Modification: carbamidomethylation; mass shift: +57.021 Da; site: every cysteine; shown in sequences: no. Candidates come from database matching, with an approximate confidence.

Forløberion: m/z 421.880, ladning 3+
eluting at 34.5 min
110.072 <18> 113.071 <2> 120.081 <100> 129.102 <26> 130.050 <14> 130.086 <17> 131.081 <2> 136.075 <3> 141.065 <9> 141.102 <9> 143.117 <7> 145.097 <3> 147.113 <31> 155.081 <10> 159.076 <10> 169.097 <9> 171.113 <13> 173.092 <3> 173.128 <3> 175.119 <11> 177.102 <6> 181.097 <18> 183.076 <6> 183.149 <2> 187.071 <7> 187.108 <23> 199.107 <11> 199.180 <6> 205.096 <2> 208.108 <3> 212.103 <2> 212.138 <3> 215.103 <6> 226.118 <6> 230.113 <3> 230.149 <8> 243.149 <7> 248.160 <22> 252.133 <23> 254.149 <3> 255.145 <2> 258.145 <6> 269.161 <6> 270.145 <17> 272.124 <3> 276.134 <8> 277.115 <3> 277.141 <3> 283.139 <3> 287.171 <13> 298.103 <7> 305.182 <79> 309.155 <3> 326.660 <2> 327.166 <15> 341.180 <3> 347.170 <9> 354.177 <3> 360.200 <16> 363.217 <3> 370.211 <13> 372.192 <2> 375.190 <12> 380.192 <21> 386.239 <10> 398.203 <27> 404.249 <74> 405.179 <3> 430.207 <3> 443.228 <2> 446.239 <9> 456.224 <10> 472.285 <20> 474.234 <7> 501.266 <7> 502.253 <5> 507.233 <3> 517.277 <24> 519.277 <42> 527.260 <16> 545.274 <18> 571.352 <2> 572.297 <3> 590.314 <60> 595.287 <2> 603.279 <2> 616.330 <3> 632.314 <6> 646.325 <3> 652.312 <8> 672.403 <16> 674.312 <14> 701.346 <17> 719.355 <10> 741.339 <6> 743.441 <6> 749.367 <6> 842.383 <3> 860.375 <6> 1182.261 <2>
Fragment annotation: y1 at 147.113, y2 at 248.160, y3 at 305.182, y4 at 404.249, y5 at 519.277, y6 at 590.314, y7 at 719.355, b2 at 169.097, b3 at 270.145, b4 at 341.180, b5 at 398.203, b6 at 545.274, b7 at 674.312, b9 at 860.375, y1-H2O at 129.102, y1-NH3 at 130.086, y2-H2O at 230.149, y3-H2O at 287.171, y4-H2O at 386.239, y5-H2O at 501.266, y5-NH3 at 502.253, y6-H2O at 572.297, y7-H2O at 701.346, b3-H2O at 252.133, b5-H2O at 380.192, b6-H2O at 527.260, a2 at 141.102, a5 at 370.211, a6 at 517.277, p 2+ at 632.314, internal-GT-CO at 131.081, internal-GT-H2O at 141.065, internal-TA-CO at 145.097, internal-TA-H2O at 155.081, internal-GT at 159.076, internal-PT-CO at 171.113, internal-TA at 173.092, internal-GF-CO at 177.102, internal-PT-H2O at 181.097, internal-AD at 187.071, internal-DV-CO at 187.108, internal-PT at 199.107, internal-GF at 205.096, internal-TAG-H2O at 212.103, internal-DV at 215.103, internal-TAG at 230.113, internal-VGT at 258.145, internal-DVG at 272.124, internal-AGF at 276.134, internal-PTAG at 327.166, internal-AGFE at 405.179, internal-PTAGF at 474.234, internal-PTAGFE at 603.279, imm. F at 120.081
Candidate: APTAGFEADVGTK (high)
Matched intensity: 77%; Cleavages seen: 11 of 12; Protein: CMP-N-acetylneuraminate-beta-galactosamide-alpha-2,3-sialyltransferase 1 (ST3GAL1, Q11201); Position in protein: 172-184; Taxon: Homo sapiens; Stretches of unproven order: A1-P2

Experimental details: The biological source of the sample is Homo sapiens. Digested with trypsin. The peptide ions were fragmented by HCD.